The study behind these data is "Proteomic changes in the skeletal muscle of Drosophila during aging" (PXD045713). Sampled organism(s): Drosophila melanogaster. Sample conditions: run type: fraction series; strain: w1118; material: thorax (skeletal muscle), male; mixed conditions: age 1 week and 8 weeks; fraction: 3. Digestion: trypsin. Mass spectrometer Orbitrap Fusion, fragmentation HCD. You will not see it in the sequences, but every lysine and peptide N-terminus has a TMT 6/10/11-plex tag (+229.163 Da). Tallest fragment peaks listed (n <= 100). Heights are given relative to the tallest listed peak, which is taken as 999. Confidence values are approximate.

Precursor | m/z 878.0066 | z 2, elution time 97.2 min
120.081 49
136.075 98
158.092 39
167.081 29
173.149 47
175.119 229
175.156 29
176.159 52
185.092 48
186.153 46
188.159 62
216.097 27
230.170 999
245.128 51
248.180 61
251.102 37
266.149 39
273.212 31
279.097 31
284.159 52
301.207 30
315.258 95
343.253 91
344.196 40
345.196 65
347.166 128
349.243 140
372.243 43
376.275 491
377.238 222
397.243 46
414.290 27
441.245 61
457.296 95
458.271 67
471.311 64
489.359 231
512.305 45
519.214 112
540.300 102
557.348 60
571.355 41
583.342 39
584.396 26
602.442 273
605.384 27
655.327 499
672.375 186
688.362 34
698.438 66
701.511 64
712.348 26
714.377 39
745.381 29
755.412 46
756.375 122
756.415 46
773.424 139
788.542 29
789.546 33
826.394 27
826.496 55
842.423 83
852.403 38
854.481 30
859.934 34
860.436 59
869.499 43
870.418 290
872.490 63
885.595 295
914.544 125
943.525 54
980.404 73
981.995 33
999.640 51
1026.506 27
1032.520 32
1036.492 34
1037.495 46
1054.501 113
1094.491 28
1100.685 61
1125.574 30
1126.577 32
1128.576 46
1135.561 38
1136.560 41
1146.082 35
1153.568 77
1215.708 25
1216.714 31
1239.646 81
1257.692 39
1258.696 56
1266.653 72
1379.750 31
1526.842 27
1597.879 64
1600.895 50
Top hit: FYDTNPSVLIK (prob. 99%)
PTMs: only the fixed ones
Elemental formula: C77[13C]8H133N15[15N]2O22
Theoretical neutral mass: 1754.0020 Da
Error: -1.9 ppm
Cleavages seen: 10 of 10
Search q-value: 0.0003
Stretches of unproven order: none
Identified fragments: {"230.170": "tag ion", "655.327": "b3", "376.275": "y1", "885.595": "y6", "870.418": "b5", "602.442": "y3", "489.359": "y2", "377.238": "b1", "349.243": "a1", "756.375": "b4", "1054.501": "b7", "540.300": "b2", "136.075": "imm. Y", "842.423": "a5", "1153.568": "b8", "1266.653": "b9", "701.511": "y4", "1100.685": "y8", "284.159": "int PSV", "999.640": "y7", "120.081": "imm. F", "185.092": "int PS", "397.243": "int PSVL", "512.305": "a2", "869.499": "parent-NH3++", "1136.560": "b8-H2O M+1", "266.149": "int PSV-H2O", "852.403": "b5-H2O", "1135.561": "b8-H2O", "251.102": "int YD-CO", "1036.492": "b7-H2O", "1126.577": "a8 M+1", "1216.714": "y9 M+1", "1379.750": "b10", "279.097": "int YD", "1125.574": "a8", "788.542": "y5", "167.081": "int PS-H2O", "1026.506": "a7", "216.097": "int TN", "1215.708": "y9"}